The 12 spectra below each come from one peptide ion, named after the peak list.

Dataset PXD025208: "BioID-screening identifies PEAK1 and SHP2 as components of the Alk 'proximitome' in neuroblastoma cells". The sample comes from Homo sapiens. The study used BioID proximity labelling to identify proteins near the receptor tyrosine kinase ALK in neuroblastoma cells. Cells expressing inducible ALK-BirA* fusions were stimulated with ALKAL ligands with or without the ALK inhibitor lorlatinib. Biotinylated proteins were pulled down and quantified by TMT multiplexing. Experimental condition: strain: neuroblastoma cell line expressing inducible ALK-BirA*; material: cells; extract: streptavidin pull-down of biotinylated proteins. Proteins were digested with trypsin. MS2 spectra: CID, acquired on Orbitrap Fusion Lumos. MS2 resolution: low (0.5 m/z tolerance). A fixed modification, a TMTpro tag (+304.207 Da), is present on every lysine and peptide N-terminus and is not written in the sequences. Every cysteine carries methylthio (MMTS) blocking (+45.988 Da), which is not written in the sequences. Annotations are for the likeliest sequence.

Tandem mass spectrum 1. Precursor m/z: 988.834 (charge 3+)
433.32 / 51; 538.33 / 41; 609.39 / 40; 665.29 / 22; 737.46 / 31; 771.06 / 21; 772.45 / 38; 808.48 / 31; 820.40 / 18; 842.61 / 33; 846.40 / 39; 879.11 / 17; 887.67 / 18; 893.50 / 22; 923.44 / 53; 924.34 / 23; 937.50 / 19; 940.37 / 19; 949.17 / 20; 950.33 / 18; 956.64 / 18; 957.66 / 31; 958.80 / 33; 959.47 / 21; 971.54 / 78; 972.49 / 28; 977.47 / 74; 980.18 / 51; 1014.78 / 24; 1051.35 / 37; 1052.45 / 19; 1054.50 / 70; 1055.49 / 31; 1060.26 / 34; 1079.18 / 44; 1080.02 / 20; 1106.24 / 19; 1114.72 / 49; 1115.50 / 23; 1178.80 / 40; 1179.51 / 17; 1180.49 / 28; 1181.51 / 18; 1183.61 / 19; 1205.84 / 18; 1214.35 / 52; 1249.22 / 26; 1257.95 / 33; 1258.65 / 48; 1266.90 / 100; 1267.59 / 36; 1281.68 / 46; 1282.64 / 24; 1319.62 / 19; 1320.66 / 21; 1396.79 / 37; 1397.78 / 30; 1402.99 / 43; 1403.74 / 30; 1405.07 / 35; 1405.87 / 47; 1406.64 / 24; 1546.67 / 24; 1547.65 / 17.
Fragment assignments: 1266.90 y21²⁺, 1214.35 b20²⁺, 433.32 b1 or y1-H2O, 1114.72 b18²⁺, 1281.68 y9, 1079.18 b17²⁺, 538.33 y2, 609.39 y3, 1178.80 b19²⁺, 846.40 b5, 1060.26 y17²⁺, 842.61 b13²⁺, 737.46 y4, 808.48 y5, 957.66 b15²⁺, 1180.49 y8, 1014.78 b16²⁺, 1546.67 b12, 1282.64 y9 isotope, 1319.62 b10, 937.50 y6, 1181.51 y8 isotope, 879.11 y13-H2O²⁺, 1547.65 b12 isotope
Plausible peptides: {"QPSNDSASVELNHTENEAQASK": "99%"}

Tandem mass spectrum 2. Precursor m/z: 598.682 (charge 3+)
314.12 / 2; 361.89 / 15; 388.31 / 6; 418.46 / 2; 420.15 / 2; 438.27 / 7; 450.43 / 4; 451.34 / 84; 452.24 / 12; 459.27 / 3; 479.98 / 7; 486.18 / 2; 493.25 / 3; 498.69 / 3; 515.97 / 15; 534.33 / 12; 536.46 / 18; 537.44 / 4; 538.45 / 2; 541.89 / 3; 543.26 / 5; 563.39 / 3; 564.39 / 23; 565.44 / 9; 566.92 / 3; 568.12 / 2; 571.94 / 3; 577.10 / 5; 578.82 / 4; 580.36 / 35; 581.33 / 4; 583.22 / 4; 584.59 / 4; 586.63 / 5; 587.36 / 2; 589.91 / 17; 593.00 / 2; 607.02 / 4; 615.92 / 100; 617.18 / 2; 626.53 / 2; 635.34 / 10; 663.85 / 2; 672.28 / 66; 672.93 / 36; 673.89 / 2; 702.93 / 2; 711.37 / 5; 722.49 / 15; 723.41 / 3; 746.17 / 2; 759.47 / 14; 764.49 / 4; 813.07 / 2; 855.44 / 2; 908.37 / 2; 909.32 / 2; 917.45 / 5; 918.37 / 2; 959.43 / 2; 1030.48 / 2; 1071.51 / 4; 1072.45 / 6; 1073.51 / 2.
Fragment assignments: 615.92 b8²⁺, 451.34 y1, 672.28 b9²⁺, 580.36 b7²⁺, 564.39 y2, 515.97 b6²⁺, 452.24 y1 isotope, 635.34 y3, 565.44 y2 isotope, 917.45 b5, 764.49 y4, 459.27 b5²⁺, 626.53 b3, 918.37 b5 isotope, 1030.48 b6
Plausible peptides: {"SFSYQLEALK": "99%"}

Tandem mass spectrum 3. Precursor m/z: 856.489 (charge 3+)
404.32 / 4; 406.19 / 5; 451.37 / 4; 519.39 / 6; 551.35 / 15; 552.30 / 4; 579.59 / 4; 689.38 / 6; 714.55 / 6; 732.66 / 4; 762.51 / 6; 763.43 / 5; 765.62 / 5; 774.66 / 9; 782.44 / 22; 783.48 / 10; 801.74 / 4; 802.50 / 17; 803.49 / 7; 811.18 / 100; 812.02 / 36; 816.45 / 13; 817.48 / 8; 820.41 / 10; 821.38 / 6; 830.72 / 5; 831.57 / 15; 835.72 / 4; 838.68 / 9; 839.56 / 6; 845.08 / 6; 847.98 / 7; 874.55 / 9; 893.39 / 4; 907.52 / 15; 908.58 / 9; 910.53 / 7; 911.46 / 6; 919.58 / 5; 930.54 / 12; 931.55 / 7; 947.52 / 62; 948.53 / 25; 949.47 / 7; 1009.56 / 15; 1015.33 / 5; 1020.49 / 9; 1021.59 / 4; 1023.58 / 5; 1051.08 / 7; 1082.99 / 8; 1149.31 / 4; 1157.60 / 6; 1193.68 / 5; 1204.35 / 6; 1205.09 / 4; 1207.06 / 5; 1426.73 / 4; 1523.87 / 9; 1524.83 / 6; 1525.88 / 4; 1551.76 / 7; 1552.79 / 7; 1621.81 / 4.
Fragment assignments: 811.18 y16²⁺, 947.52 b6, 948.53 b6 isotope, 907.52 y9, 551.35 b2, 816.45 b5, 930.54 b6-NH3, 820.41 y8, 908.58 y9 isotope, 774.66 b12²⁺, 874.55 b14²⁺, 1523.87 y15, 1020.49 y10, 817.48 b5 isotope, 931.55 b6-NH3 isotope, 1524.83 y15 isotope, 1157.60 y11, 762.51 y15²⁺, 821.38 y8 isotope, 1021.59 y10 isotope, 404.32 b1, 1426.73 y14, 552.30 b2 isotope
Plausible peptides: {"VFPPAMPPPATHLSPALAPVPR": "99%"}

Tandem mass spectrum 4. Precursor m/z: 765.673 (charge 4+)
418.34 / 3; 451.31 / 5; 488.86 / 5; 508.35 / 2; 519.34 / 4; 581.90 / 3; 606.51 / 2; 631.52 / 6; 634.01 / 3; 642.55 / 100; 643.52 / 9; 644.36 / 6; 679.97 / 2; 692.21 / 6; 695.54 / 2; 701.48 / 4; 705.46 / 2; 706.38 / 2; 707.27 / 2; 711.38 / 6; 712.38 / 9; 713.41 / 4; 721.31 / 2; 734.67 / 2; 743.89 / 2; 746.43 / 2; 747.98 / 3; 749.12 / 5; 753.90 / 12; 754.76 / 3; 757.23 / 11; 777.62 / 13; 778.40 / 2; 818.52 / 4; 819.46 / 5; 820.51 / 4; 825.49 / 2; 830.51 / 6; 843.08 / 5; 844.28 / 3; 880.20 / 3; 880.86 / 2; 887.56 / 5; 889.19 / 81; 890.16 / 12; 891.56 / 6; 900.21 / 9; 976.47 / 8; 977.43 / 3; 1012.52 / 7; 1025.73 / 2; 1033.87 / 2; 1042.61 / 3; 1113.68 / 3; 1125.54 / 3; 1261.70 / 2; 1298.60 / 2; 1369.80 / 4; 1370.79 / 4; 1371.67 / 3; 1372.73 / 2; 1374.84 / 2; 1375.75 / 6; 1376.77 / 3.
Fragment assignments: 642.55 y9²⁺, 889.19 b13²⁺, 777.62 y12²⁺, 753.90 b10²⁺, 900.21 y14²⁺, 976.47 b6, 1375.75 b9, 977.43 b6 isotope, 1376.77 b9 isotope, 1042.61 y16²⁺, 1261.70 b8
Plausible peptides: {"TQQSNIWVNMGNVPSPNAPLKR": "90%"}

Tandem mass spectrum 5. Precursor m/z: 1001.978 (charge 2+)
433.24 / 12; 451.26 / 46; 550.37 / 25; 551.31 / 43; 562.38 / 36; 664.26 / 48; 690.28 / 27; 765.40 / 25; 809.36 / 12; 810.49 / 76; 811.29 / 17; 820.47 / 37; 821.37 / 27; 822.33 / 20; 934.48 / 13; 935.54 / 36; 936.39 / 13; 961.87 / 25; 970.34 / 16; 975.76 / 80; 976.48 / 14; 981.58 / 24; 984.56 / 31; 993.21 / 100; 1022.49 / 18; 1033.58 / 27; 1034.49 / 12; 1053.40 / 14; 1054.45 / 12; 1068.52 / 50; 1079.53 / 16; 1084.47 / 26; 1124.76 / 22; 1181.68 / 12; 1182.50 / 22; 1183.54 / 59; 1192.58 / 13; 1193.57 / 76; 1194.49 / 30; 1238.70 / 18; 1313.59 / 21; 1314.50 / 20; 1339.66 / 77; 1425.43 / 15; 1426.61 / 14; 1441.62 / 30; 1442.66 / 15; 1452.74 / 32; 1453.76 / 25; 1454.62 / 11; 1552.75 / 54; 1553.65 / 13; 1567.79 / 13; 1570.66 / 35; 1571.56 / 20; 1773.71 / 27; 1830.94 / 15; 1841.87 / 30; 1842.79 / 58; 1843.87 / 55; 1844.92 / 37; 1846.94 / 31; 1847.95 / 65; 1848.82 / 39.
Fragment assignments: 993.21 precursor-H2O²⁺, 1339.66 b9, 1183.54 b7, 664.26 y6, 820.47 y8, 562.38 b2, 1570.66 y14, 1441.62 y13, 1033.58 y10, 690.28 b3, 1084.47 b6, 1182.50 y11, 1313.59 y12, 1571.56 y14 isotope, 1314.50 y12 isotope, 970.34 b5, 1442.66 y13 isotope, 433.24 b1, 1034.49 y10 isotope
Plausible peptides: {"QEQMCNVGVSMGLTR": "99%"}

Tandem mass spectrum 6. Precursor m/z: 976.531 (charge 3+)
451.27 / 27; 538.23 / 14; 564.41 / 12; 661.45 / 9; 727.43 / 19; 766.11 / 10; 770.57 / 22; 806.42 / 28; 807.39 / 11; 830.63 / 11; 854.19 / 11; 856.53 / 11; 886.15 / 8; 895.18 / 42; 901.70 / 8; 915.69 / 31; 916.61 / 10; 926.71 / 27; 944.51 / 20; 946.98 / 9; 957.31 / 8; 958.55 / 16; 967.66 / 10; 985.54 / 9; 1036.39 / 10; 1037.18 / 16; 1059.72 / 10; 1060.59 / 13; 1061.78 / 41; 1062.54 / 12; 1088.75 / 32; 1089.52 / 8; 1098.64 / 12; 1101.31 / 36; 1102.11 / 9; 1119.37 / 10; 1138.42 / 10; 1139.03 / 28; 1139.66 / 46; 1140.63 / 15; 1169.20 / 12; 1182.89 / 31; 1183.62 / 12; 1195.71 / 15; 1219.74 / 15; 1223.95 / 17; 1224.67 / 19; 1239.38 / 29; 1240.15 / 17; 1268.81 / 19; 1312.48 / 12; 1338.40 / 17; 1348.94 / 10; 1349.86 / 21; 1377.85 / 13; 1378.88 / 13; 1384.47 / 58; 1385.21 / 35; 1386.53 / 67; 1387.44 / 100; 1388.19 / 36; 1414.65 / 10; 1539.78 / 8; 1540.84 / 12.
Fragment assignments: 1139.66 b8, 895.18 y9²⁺, 1061.78 y12²⁺, 1101.31 b14²⁺, 915.69 b11²⁺, 1182.89 b15²⁺, 1239.38 b16²⁺, 806.42 b5, 451.27 y1, 1268.81 y16²⁺, 727.43 y3, 1140.63 b8 isotope, 1098.64 y6, 564.41 y2, 856.53 y4, 807.39 b5 isotope, 830.63 y8²⁺, 766.11 y7²⁺, 1119.37 y13²⁺, 1036.39 b13²⁺, 985.54 y5, 886.15 y9-H2O²⁺
Plausible peptides: {"SVTVDSMDEEKIEEYLK": "99%"}

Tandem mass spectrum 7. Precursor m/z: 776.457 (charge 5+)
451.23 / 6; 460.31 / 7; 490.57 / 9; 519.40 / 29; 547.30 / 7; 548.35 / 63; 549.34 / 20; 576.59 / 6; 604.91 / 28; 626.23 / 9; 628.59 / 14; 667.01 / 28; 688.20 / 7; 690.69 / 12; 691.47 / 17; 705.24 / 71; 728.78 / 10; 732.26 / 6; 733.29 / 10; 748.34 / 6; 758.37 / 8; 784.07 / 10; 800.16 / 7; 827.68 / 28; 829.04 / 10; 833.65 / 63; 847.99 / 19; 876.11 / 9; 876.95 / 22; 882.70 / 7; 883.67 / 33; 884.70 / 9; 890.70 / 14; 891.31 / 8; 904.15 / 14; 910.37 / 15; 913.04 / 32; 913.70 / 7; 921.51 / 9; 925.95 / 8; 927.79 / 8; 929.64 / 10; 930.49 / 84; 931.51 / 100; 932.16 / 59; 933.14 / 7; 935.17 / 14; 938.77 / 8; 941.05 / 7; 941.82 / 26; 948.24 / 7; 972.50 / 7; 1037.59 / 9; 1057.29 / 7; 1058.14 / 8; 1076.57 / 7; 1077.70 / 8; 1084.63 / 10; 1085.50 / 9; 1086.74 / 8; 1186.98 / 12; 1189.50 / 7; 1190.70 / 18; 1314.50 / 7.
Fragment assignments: 705.24 b10³⁺, 548.35 y2, 833.65 b14³⁺ or b2-H2O, 932.16 y12-H2O²⁺, 883.67 y11²⁺, 519.40 y4²⁺, 604.91 b5²⁺, 549.34 y2 isotope, 847.99 y10²⁺ or y15³⁺, 1190.70 b5-H2O, 910.37 b16³⁺, 784.07 y9²⁺, 1037.59 y4, 1314.50 b15²⁺, 1076.57 b4-NH3, 972.50 y18³⁺, 547.30 b4²⁺, 1057.29 b10²⁺, 941.05 y12²⁺, 451.23 y1
Plausible peptides: {"NKLEDELKDDAQSVETLGKPK": "99%"}

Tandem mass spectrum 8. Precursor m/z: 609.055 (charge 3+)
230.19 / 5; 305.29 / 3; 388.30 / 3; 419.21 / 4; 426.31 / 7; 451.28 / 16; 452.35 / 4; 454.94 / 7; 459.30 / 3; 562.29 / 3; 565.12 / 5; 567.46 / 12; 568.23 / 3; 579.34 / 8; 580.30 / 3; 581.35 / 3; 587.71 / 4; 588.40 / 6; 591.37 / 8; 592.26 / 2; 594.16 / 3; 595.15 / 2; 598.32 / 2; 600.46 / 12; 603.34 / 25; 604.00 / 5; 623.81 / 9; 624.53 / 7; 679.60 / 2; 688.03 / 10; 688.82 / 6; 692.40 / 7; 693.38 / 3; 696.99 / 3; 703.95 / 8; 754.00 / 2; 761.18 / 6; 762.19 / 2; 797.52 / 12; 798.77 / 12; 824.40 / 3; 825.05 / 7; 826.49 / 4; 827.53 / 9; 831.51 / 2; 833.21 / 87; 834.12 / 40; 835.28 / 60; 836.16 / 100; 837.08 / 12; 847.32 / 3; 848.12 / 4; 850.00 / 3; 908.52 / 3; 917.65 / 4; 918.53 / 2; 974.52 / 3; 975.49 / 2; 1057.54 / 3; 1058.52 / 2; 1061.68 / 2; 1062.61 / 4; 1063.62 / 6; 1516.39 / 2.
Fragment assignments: 603.34 precursor-H2O³⁺, 451.28 y1, 567.46 b5²⁺, 688.03 b7²⁺, 623.81 b6²⁺, 703.95 y7²⁺, 579.34 y2, 426.31 b2²⁺, 454.94 b3²⁺, 692.40 y3, 452.35 y1 isotope, 917.65 y5, 419.21 b1, 693.38 y3 isotope, 562.29 y2-NH3, 974.52 y6, 908.52 b3, 580.30 y2 isotope, 459.30 y5²⁺, 918.53 y5 isotope, 975.49 y6 isotope
Plausible peptides: {"NKGPQLQK": "99%"}

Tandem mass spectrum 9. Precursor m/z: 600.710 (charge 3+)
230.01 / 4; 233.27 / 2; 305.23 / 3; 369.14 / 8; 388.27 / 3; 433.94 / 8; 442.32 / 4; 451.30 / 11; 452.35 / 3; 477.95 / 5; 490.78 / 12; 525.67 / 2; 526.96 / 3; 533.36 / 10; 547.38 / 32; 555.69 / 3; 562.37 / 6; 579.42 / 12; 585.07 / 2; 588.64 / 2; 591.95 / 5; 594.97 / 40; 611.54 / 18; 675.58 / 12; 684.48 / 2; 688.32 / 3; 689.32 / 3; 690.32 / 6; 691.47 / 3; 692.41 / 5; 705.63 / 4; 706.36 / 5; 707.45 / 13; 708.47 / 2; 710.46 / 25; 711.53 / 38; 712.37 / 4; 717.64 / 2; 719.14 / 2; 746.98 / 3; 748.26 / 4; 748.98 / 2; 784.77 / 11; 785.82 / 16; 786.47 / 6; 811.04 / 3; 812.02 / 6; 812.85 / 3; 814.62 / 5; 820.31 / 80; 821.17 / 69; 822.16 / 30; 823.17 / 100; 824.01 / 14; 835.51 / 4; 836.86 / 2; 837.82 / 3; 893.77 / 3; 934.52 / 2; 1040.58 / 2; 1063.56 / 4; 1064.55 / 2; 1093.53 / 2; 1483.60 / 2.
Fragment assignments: 820.31 y4, 594.97 precursor-H2O³⁺, 547.38 b4²⁺, 611.54 b5²⁺, 707.45 y3, 579.42 y2, 490.78 b3²⁺, 675.58 b6²⁺, 451.30 y1, 433.94 b2²⁺, 690.32 y3-NH3, 562.37 y2-NH3, 1063.56 y6, 691.47 y3-NH3 isotope, 452.35 y1 isotope, 1064.55 y6 isotope, 934.52 y5, 708.47 y3 isotope, 1093.53 b4
Plausible peptides: {"KENIQQK": "99%"}

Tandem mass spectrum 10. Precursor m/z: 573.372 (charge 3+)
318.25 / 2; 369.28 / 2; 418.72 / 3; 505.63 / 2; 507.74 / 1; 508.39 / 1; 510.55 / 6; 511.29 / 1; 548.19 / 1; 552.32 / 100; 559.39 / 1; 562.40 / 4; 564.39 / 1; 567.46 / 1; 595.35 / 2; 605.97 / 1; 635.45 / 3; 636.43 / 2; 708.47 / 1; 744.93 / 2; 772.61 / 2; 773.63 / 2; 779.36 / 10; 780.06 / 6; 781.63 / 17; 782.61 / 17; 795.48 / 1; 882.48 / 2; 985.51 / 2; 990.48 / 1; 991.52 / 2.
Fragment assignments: 562.40 b5²⁺, 418.72 b2²⁺, 369.28 b1²⁺, 595.35 y3, 505.63 b4²⁺, 708.47 y4, 795.48 y5
Plausible peptides: {"KVSSLSGK": "90%"}

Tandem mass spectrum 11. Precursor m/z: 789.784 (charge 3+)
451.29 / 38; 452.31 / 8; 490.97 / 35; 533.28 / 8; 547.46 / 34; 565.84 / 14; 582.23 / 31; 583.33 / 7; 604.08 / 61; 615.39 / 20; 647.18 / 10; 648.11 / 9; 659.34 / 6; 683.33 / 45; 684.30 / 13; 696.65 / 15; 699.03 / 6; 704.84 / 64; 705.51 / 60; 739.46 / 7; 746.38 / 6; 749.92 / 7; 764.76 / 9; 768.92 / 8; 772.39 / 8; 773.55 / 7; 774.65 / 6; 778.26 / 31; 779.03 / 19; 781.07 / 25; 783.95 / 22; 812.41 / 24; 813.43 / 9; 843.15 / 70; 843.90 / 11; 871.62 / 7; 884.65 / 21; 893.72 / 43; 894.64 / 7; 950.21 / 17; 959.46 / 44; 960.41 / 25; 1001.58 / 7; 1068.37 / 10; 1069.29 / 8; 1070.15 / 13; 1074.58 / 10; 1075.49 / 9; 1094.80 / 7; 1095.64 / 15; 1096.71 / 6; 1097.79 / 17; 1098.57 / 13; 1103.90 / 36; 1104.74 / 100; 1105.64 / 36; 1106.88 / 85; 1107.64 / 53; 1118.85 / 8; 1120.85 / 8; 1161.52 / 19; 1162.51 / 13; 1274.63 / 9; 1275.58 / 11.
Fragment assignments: 843.15 b9²⁺, 704.84 b7²⁺, 604.08 b5²⁺, 683.33 y3, 959.46 y5, 893.72 b10²⁺, 451.29 y1, 490.97 b3²⁺, 547.46 b4²⁺, 582.23 y2, 778.26 b8²⁺, 960.41 y5 isotope, 812.41 y4, 783.95 precursor-H2O³⁺, 884.65 b10-H2O²⁺, 1161.52 y7, 950.21 b11-H2O²⁺, 1162.51 y7 isotope, 684.30 y3 isotope, 1074.58 y6, 813.43 y4 isotope, 1274.63 y8, 1075.49 y6 isotope, 452.31 y1 isotope, 583.33 y2 isotope, 749.92 y10-H2O²⁺
Plausible peptides: {"KNEILSDFETMK": "99%"}

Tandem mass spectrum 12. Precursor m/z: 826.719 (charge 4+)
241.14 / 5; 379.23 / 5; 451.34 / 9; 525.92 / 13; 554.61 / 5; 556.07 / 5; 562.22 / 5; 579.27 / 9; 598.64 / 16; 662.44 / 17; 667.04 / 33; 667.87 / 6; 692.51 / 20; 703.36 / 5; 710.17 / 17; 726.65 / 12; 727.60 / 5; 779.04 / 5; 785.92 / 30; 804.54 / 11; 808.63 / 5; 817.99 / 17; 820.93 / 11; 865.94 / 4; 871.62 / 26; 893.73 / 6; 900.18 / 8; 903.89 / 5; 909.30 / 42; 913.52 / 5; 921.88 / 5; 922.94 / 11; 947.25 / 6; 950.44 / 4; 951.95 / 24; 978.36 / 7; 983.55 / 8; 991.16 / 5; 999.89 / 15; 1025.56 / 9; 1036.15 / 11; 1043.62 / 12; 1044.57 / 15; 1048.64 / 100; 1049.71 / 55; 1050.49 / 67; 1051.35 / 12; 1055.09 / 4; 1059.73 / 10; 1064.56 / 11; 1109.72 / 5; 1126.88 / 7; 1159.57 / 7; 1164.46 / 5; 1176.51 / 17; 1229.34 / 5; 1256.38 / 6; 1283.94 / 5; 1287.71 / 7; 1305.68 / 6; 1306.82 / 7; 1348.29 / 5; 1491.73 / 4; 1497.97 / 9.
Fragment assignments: 909.30 b18³⁺, 667.04 b12³⁺, 785.92 b15³⁺, 871.62 b17³⁺, 951.95 b19³⁺, 692.51 y3, 710.17 b13³⁺, 662.44 b8²⁺, 1176.51 y7, 598.64 b7²⁺, 999.89 b12²⁺, 726.65 b10²⁺, 1064.56 b13²⁺, 451.34 y1, 579.27 y2, 1159.57 y7-NH3, 1287.71 y8-H2O, 1126.88 y15²⁺, 562.22 y2-NH3, 1055.09 y13²⁺, 950.44 y5
Plausible peptides: {"GKGSLGSQGAKDEPEEELQK": "99%"}